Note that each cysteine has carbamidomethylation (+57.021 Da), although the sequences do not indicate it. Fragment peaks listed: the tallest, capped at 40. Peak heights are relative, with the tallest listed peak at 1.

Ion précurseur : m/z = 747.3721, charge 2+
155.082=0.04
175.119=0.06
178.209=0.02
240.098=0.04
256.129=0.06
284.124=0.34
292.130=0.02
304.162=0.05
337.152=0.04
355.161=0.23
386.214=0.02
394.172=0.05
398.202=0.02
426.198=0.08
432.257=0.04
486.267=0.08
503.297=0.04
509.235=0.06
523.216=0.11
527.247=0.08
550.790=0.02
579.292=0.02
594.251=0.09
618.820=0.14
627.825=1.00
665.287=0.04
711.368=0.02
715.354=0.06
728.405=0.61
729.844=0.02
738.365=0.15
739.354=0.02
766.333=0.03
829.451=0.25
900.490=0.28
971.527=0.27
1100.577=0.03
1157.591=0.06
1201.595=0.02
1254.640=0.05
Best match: [Gln->pyro-Glu]-QQPGEAATPQAKER, probability 0.99
Precursor mass error: +1.8 ppm
Matched intensity: 93%
Precursor neutral mass: 1492.730 Da
Annotation:
| m/z | ion |
|---|---|
| 155.08 | PG internal |
| 175.12 | y1 |
| 240.10 | b2 |
| 284.12 | PGE internal |
| 304.16 | y2 |
| 337.15 | b3 |
| 355.16 | PGEA internal |
| 394.17 | b4 |
| 398.20 | ATPQ internal |
| 426.20 | PGEAA internal |
| 432.26 | y3 |
| 486.27 | y9^2+ |
| 503.30 | y4 |
| 523.22 | b5 |
| 527.25 | PGEAAT internal |
| 550.79 | y10^2+ |
| 594.25 | b6 |
| 618.82 | y12-H2O^2+ |
| 627.83 | y12^2+ |
| 665.29 | b7 |
| 728.41 | y6 |
| 738.37 | prec-H2O^2+ |
| 766.33 | b8 |
| 829.45 | y7 |
| 900.49 | y8 |
| 971.53 | y9 |
| 1100.58 | y10 |
| 1157.59 | y11 |
| 1254.64 | y12 |

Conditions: The sample: run type: standard; material: synthetic tryptic peptide pool. Data were collected with HCD fragmentation on Orbitrap Fusion ETD. These are synthetic peptides, not a digest.